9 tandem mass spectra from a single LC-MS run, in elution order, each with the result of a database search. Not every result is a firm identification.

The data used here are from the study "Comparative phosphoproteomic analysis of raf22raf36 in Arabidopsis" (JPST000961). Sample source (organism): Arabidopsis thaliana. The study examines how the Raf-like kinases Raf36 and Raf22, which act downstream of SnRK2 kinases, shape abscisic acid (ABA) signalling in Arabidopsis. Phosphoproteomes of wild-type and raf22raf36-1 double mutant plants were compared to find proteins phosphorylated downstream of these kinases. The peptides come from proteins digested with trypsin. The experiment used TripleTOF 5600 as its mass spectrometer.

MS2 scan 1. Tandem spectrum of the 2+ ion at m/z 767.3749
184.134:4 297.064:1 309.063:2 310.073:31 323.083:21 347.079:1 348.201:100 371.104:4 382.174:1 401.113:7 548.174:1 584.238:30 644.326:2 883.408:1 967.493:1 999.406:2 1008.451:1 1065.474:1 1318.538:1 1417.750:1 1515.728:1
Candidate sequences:
#1 QVLQGPSATVNS(+79.97)PR, 0.45
#2 QVLQGPS(+79.97)ATVNSPR, 0.10
#3 QVLQGPSAT(+79.97)VNSPR, 0.05
#4 another sequence or form, 0.40
Peak labels for the first candidate: 967.493 y10-H3PO4, 1008.451 y9, 1065.474 y10

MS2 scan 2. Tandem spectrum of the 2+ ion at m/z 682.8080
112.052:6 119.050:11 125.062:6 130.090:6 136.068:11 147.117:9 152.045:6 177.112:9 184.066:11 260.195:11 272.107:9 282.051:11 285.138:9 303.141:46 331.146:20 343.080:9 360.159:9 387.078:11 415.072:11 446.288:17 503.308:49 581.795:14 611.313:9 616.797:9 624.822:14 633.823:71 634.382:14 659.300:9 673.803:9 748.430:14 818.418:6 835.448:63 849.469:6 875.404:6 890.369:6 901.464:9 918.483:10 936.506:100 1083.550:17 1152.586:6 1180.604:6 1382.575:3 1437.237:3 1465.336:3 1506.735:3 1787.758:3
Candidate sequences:
#1 NS(+79.97)FTSNSTSVLK, 0.99
Formula: C54H90N15O24P; Backbone bonds with an ion: 6 of 11
Peak labels: 260.195 y2, 282.051 b2, 331.146 b3-H3PO4, 616.797 y11-H2O²⁺, 633.823 parent-H3PO4²⁺, 634.382 y6, 673.803 parent-H2O²⁺, 748.430 y7, 818.418 y8-NH3, 835.448 y8, 918.483 y9-H2O, 936.506 y9, 1083.550 y10, 1152.586 y11-H3PO4

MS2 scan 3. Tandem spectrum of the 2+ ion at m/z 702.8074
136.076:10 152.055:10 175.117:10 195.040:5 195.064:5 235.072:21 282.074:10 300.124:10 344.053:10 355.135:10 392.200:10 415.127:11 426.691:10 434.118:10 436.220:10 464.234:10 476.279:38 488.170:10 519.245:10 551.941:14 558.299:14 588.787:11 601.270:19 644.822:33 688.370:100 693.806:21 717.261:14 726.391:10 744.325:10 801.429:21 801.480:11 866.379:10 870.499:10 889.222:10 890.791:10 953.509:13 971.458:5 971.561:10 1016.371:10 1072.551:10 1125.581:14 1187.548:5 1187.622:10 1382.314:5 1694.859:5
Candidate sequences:
#1 M(+15.99)STTS(+79.97)LPDSITR, 0.35
#2 M(+15.99)STT(+79.97)SLPDSITR, 0.30
#3 M(+15.99)ST(+79.97)TSLPDSITR, 0.25
Peak labels for the first candidate: 175.117 y1, 235.072 b2, 476.279 y4, 688.370 y6, 693.806 parent-H2O²⁺, 717.261 b6, 1016.371 b9, 1072.551 y10-H3PO4

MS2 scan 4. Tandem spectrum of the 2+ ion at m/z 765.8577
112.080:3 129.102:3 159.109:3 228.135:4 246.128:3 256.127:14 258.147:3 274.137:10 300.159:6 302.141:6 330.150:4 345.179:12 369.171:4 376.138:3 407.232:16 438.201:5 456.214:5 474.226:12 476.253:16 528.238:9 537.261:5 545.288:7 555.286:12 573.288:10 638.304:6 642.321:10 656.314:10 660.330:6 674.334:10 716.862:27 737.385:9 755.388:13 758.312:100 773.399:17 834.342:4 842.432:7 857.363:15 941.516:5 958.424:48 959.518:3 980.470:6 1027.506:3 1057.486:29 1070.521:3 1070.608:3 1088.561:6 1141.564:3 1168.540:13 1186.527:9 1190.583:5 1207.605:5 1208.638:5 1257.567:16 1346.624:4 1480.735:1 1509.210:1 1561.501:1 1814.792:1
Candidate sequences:
#1 SSVAEVTVPSS(+79.97)PYK, 0.95
#2 SSVAEVTVPS(+79.97)SPYK, 0.05
Formula: C64H104N15O26P; Backbone bonds with an ion: 7 of 13
Peak labels for the first candidate: 129.102 y1-H2O, 256.127 b3-H2O, 274.137 b3, 345.179 b4, 407.232 y3, 456.214 b5-H2O, 474.226 b5, 476.253 y4-H3PO4, 545.288 a6, 555.286 b6-H2O, 573.288 b6, 656.314 b7-H2O, 660.330 y6-H3PO4, 674.334 b7, 716.862 parent-H3PO4²⁺, 755.388 b8-H2O, 758.312 y6, 773.399 b8, 958.424 y8, 959.518 y9-H3PO4, 1057.486 y9, 1088.561 y10-H3PO4, 1168.540 y10-H2O, 1186.527 y10, 1257.567 y11

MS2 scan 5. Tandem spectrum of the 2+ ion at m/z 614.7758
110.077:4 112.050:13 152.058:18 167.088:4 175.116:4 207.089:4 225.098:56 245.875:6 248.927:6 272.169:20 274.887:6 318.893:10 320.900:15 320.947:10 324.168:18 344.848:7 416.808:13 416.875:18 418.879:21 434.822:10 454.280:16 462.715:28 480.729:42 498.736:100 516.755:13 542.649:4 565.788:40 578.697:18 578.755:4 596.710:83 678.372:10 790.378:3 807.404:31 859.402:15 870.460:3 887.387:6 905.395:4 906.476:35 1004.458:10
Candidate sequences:
#1 SHVESHIS(+79.97)PR, 0.98
Formula: C48H78N17O19P; Backbone bonds with an ion: 5 of 9
Peak labels: 175.116 y1, 207.089 b2-H2O, 225.098 b2, 272.169 y2, 324.168 b3, 454.280 y4-H3PO4, 565.788 parent-H3PO4²⁺, 678.372 y6-H3PO4, 790.378 b7, 807.404 y7-H3PO4, 859.402 b8-H3PO4, 887.387 y7-H2O, 905.395 y7, 906.476 y8-H3PO4, 1004.458 y8

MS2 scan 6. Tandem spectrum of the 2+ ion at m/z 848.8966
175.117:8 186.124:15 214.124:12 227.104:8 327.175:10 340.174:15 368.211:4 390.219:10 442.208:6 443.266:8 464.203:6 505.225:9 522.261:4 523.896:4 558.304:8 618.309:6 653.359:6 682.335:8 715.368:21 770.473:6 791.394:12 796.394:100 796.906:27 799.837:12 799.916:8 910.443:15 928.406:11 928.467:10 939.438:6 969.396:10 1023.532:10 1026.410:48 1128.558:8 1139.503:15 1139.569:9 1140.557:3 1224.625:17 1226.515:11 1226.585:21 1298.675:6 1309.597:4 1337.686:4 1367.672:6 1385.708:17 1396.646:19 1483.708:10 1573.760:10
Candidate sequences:
#1 NVSGLSIGSS(+79.97)PLDSQR, 0.85
#2 NVSGLSIGS(+79.97)SPLDSQR, 0.15
Formula: C66H114N21O29P; Backbone bonds with an ion: 10 of 15
Peak labels for the first candidate: 175.117 y1, 186.124 a2, 505.225 y4, 618.309 y5, 653.359 b7-H2O, 715.368 y6, 799.916 parent-H3PO4²⁺, 928.467 y9-H3PO4, 969.396 y8, 1026.410 y9, 1128.558 y11-H3PO4, 1139.503 y10, 1226.515 y11, 1298.675 y13-H3PO4, 1385.708 y14-H3PO4, 1396.646 y13, 1483.708 y14

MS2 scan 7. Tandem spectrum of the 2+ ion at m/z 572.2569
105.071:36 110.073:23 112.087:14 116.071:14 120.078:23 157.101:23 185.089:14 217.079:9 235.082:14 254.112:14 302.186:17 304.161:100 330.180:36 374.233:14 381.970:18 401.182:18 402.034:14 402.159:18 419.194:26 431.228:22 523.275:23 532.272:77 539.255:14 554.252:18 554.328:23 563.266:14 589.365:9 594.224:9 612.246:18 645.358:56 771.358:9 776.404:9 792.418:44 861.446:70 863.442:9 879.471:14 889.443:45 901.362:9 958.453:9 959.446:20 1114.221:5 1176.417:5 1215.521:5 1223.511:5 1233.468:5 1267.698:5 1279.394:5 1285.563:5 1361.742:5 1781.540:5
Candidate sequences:
#1 SPS(+79.97)FILDER, 0.95
Formula: C47H75N12O19P; Backbone bonds with an ion: 6 of 8
Peak labels: 112.087 R-NH3 immonium, 120.078 F immonium, 185.089 b2, 254.112 b3-H3PO4, 304.161 y2, 401.182 b4-H3PO4, 402.159 y3-NH3, 419.194 y3, 431.228 y7-H3PO4²⁺, 523.275 parent-H3PO4²⁺, 532.272 y4, 594.224 b5-H2O, 612.246 b5, 645.358 y5, 792.418 y6, 861.446 y7-H3PO4

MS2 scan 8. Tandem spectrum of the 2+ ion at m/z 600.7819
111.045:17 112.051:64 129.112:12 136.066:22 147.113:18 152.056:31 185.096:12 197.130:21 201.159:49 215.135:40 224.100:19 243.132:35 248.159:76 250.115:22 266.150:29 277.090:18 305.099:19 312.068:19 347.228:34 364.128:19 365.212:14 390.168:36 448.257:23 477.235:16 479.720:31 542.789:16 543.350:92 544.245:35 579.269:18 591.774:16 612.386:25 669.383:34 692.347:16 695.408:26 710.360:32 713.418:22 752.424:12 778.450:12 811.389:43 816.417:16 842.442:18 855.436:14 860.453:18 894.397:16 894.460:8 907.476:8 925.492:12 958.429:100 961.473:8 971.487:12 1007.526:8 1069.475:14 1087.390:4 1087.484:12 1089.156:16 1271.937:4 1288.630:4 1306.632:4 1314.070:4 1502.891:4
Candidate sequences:
#1 IEM(+15.99)TS(+79.97)PVVTK, 0.95
Formula: C48H86N11O20PS; Backbone bonds with an ion: 7 of 9
Peak labels: 147.113 y1, 197.130 PV internal, 215.135 a2, 243.132 b2, 248.159 y2, 347.228 y3, 364.128 S(+79.97)PV internal, 390.168 b3, 479.720 y8²⁺, 543.350 y5, 544.245 y9²⁺, 591.774 parent-H2O²⁺, 692.347 y6-H2O, 713.418 y7-H3PO4, 811.389 y7, 855.436 b8-H3PO4, 860.453 y8-H3PO4, 958.429 y8, 1069.475 y9-H2O, 1087.484 y9

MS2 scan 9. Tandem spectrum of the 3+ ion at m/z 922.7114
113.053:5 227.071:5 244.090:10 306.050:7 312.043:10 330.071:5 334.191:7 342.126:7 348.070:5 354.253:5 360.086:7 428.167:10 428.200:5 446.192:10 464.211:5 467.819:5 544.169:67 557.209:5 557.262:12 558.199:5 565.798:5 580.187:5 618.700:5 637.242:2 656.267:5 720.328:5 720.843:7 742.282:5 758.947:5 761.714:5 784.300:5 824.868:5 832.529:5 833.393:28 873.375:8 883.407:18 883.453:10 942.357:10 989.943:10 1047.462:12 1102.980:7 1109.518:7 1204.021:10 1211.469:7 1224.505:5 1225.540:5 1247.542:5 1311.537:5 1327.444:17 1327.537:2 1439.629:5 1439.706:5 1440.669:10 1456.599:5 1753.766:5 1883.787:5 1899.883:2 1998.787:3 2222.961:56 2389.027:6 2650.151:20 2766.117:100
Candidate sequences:
#1 KPNPSETEPEDSKPEPSEDEPSSS(+79.97)S, 0.65
#2 KPNPSETEPEDSKPEPSEDEPSS(+79.97)SS, 0.10
#3 KPNPSETEPEDSKPEPSEDEPSSSS(+79.97), 0.10
Peak labels for the first candidate: 360.086 y3, 446.192 y5-H3PO4, 544.169 y5, 720.328 b13²⁺, 824.868 b15-NH3²⁺, 833.393 b15²⁺, 883.407 b8, 942.357 y17²⁺, 989.943 b18²⁺, 1047.462 b19²⁺, 1102.980 b20-H2O²⁺, 1109.518 b10, 1204.021 b22²⁺, 1247.542 b23²⁺, 1327.444 y12, 2222.961 b20, 2389.027 b22-H2O, 2766.117 parent